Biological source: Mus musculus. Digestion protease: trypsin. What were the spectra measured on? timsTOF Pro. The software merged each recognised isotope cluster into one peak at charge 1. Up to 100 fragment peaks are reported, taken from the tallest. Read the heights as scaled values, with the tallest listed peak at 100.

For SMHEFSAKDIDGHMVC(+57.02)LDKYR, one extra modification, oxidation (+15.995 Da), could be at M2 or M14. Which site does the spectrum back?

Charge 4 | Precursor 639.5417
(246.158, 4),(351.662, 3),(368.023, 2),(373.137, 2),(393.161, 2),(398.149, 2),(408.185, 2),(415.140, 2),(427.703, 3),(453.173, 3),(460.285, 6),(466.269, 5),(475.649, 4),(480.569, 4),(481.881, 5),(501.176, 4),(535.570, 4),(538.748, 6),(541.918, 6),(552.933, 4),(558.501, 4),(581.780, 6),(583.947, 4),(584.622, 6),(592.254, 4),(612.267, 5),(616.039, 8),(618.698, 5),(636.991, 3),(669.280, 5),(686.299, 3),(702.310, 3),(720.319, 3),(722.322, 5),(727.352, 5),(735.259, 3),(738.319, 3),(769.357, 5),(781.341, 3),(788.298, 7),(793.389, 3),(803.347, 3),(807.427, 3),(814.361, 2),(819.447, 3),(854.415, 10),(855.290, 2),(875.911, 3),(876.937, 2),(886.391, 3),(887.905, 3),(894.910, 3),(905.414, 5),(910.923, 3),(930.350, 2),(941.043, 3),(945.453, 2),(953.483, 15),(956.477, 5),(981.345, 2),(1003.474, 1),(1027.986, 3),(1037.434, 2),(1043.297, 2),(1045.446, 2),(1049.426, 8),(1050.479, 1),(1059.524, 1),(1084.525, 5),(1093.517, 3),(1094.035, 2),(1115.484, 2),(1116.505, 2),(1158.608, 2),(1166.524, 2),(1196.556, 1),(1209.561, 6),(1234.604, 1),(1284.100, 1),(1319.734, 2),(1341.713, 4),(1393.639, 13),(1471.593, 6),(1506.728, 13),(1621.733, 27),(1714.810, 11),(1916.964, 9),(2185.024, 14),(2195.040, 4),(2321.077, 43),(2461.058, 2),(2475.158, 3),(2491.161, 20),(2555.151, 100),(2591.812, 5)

Site: M2. Peptide: SM(+15.99)HEFSAKDIDGHMVC(+57.02)LDKYR. Localization to M2 is in line with y11 at 1393.639, y13 at 1621.733 and y19 at 2321.077; localization to M14 is not.

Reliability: 99%
Fragment matches: 466.269 -> y3, 501.176 -> b4, 583.947 -> y14+++, 788.298 -> b7-H2O, 854.415 -> y6, 945.453 -> y16-H2O++, 953.483 -> y7, 1027.986 -> y17++, 1045.446 -> b18++, 1049.426 -> b9, 1084.525 -> y8, 1393.639 -> y11, 1506.728 -> y12, 1621.733 -> y13, 2321.077 -> y19, 2555.151 -> p